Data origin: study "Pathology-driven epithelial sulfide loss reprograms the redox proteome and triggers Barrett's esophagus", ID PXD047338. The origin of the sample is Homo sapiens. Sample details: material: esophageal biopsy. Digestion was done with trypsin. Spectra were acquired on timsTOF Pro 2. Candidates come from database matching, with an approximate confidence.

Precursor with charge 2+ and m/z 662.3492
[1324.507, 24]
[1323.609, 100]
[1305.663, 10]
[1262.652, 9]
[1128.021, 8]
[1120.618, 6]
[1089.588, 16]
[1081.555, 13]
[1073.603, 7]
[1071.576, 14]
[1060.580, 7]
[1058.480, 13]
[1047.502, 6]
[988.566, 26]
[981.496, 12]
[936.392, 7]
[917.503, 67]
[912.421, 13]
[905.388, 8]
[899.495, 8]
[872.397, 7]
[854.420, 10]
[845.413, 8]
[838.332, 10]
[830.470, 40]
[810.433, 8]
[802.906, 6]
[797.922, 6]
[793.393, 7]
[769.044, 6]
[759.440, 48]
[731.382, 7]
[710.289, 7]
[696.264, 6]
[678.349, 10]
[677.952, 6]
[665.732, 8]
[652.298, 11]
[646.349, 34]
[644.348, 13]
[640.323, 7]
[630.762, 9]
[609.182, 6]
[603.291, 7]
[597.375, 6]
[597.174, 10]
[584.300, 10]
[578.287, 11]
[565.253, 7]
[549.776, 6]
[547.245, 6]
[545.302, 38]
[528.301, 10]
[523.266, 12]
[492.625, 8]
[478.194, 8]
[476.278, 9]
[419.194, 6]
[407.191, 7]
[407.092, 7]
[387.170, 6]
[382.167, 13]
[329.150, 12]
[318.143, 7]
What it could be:
- FSTASAITPSVSR	0.99
Chemical formula: C57H94N16O20
Share of listed intensity explained: 34%
Backbone bonds with an ion: 6 of 12
Organism: Homo sapiens
Observed mass: 1322.684 Da
Peptide ends: one end was not made by the enzyme
Order not shown by the fragments: F1-S2, T3-A4, P9-R13
Peak annotations:
318.143 → b3-H2O
407.191 → b4
545.302 → y5
547.245 → b6-H2O
646.349 → y6
678.349 → b7
759.440 → y7
830.470 → y8
899.495 → y9-H2O
917.503 → y9
1071.576 → y11-H2O
1089.588 → y11